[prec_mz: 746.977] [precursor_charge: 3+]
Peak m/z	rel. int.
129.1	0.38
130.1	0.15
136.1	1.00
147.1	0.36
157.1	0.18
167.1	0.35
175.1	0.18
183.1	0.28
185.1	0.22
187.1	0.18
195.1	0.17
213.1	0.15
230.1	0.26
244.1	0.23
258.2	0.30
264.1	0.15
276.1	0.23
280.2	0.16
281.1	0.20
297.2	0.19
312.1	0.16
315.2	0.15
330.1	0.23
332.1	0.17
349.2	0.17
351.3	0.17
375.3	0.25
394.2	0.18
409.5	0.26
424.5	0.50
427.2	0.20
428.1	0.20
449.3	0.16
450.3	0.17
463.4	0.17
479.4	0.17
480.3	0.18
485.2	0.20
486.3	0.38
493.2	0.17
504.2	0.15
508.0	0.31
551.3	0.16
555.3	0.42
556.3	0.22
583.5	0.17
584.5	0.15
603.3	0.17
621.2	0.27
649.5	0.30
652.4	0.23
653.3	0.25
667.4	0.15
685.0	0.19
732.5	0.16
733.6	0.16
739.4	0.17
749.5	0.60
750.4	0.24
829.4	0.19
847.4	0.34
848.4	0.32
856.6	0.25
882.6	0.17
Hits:
- LS(+79.97)PAKSPSLS(+79.97)PS(+79.97)PPS(+79.97)PIEK | favoured, 70%
- LS(+79.97)PAKS(+79.97)PSLSPS(+79.97)PPS(+79.97)PIEK | outside chance, 10%
- LS(+79.97)PAKSPS(+79.97)LSPS(+79.97)PPS(+79.97)PIEK | outside chance, 10%
- none of these | outside chance, 10%
These differ only in where the modification sits.
Protein's organism: Mus musculus | Precursor neutral mass: 2237.909 Da
Ions assigned for the first candidate: 129.1 y1-18; 147.1 y1; 183.1 b2-98; 195.1 y3^2; 258.2 y2-18; 276.1 y2; 280.2 b3-98; 281.1 b2; 351.3 b4-98; 424.5 y7^2 or b8^2; 479.4 b5-98; 486.3 y4; 508.0 y8^2; 555.3 y5-98; 652.4 y6-98; 653.3 y5; 749.5 y7-98; 750.4 y6 or b8-98; 829.4 y7-18; 847.4 y7; 882.6 y16-98^2

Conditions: The origin of the sample is Mus musculus. Spectrometer: Orbitrap Fusion Lumos. MS2 resolution: low (0.5 m/z tolerance).